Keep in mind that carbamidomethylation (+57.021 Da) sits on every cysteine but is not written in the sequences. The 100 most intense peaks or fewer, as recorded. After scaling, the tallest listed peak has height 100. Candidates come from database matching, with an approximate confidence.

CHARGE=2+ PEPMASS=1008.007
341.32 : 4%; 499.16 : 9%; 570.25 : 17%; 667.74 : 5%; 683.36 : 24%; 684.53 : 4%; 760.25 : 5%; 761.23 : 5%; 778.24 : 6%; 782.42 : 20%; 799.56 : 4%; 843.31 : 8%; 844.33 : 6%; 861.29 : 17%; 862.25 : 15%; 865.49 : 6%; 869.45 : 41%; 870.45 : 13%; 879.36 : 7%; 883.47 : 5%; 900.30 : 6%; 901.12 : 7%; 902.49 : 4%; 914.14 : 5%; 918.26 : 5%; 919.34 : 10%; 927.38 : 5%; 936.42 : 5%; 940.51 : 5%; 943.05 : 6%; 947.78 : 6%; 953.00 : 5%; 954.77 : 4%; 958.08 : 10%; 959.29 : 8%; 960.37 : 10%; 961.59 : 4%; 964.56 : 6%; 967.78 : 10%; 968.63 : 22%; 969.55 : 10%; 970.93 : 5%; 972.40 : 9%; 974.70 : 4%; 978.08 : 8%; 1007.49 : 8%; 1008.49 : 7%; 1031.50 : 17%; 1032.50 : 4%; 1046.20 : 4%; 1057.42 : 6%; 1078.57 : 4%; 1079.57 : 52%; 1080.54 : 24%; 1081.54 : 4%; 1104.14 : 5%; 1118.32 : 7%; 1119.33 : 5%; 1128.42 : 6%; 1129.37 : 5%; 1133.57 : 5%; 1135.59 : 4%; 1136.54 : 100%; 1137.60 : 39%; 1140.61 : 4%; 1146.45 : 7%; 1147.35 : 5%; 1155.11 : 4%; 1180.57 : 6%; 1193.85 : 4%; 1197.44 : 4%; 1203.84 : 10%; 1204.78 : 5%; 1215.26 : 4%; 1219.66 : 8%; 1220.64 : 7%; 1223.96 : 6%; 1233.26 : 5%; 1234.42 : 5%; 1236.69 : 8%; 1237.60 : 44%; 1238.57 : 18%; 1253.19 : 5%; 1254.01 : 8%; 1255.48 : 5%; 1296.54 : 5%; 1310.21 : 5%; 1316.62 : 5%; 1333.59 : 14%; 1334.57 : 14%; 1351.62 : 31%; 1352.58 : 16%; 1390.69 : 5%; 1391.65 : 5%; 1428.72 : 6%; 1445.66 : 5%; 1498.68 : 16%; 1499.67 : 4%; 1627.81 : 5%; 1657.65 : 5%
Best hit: EEEEFNTGPLSVLTQSVK[Label:13C(6)15N(2)]
Match confidence: secure, 99%
Could also be: none
Modified residues: a heavy SILAC label on K18 | Formula: C81[13C]6H139N19[15N]2O33 | Bonds covered: 10 of 17 | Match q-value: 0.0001 | Protein: Small nuclear ribonucleoprotein Sm D2 (SNRPD2, P62316) | Residues: 20-37 | Species: Homo sapiens | Observed mass: 2013.999 Da | Order not fixed by the main ion series: P9-L10, T14-K18
Labelled peaks:
570.25 y(5)
683.36 y(6)
782.42 y(7)
869.45 y(8)
1079.57 y(10)
1136.54 y(11)
1237.60 y(12)
1351.62 y(13)
1498.68 y(14)
1627.81 y(15)
778.24 b(6)
936.42 b(8)
1146.45 b(10)
1445.66 b(13)
964.56 y(9)-18
1219.66 y(12)-18
1333.59 y(13)-18
1334.57 y(13)-17
499.16 b(4)-18
760.25 b(6)-18
761.23 b(6)-17
861.29 b(7)-18
918.26 b(8)-18
919.34 b(8)-17
1128.42 b(10)-18
1657.65 b(15)-17
684.53 y(6) iso1
870.45 y(8) iso1
1080.54 y(10) iso1
1137.60 y(11) iso1
1147.35 b(10) iso1
1238.57 y(12) iso1
1352.58 y(13) iso1
1499.67 y(14) iso1

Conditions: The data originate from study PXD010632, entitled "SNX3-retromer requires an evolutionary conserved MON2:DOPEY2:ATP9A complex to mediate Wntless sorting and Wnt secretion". The biological material was derived from Homo sapiens. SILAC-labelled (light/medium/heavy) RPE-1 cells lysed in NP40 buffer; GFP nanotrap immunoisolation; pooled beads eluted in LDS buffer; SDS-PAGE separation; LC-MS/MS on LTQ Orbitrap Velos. Recorded for this sample: strain: RPE-1; material: cell lysate; extract: GFP nanotrap immunoprecipitation; silac channels: GFP (light), GFP-SNX3 (medium), GFP-SNX12 (heavy). The digestion used trypsin. MS2 spectra: CID, acquired on LTQ Orbitrap Velos. Expect fragment mass errors of up to 0.5 m/z.